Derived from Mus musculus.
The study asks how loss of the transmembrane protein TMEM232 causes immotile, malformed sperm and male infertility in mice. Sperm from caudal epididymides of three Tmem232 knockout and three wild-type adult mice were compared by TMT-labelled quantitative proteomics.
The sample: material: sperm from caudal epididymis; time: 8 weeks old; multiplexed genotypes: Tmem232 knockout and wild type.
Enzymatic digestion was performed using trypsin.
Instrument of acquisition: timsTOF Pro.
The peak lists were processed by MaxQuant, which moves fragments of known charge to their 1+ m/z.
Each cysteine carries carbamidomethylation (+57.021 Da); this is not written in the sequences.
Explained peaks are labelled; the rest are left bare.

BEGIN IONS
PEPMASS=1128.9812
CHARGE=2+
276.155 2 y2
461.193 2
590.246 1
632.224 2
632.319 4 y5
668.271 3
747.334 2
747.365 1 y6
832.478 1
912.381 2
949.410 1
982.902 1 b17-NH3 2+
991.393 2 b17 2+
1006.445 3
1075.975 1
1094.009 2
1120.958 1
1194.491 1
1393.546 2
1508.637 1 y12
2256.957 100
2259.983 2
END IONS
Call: SCLGETTESKQCEDQDLEK
Conf.: low, 60%
Observed mass: 2255.948 Da